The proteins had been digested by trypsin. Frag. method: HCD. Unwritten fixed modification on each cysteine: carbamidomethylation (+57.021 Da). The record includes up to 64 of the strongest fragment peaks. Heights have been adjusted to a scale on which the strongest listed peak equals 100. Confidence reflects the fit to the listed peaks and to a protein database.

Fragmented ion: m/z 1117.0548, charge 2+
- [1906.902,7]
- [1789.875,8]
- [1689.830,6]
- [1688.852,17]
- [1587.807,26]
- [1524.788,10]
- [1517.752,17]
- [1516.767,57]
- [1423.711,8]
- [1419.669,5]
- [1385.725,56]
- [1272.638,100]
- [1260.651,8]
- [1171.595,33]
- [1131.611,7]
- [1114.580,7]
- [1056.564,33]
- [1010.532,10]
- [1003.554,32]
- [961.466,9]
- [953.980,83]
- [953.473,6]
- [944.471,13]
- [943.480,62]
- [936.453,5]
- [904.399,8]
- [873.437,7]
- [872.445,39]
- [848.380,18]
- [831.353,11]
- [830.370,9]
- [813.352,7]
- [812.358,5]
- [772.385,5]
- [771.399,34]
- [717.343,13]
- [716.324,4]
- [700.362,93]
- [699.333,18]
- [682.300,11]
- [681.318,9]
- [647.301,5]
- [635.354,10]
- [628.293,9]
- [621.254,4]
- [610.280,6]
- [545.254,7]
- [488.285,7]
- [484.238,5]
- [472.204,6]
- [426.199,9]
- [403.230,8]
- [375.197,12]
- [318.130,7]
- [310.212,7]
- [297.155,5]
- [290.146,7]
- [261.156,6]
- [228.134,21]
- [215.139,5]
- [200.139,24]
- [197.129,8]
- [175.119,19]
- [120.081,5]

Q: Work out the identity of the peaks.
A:
m/z 175.119: y1+
m/z 197.129: int. IT-H2O
m/z 200.139: a2+
m/z 215.139: int. IT
m/z 228.134: b2+
m/z 290.146: y2+
m/z 297.155: b3-H2O+
m/z 318.130: int. SET
m/z 403.230: y3+
m/z 426.199: b4-H2O+
m/z 545.254: b5+
m/z 628.293: b6-H2O+
m/z 699.333: b7-H2O+
m/z 700.362: y6+
m/z 717.343: b7+
m/z 771.399: y7+
m/z 830.370: b8-H2O+
m/z 831.353: b8-NH3+
m/z 848.380: b8+
m/z 872.445: y8+
m/z 943.480: y9+
m/z 961.466: b9+
m/z 1056.564: y10+
m/z 1171.595: y11+
m/z 1272.638: y12+
m/z 1385.725: y13+
m/z 1516.767: y14+
m/z 1587.807: y15+
m/z 1688.852: y16+

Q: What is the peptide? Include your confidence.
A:
1. NISETTAMITDIATAPAEIDR (confidence 0.99)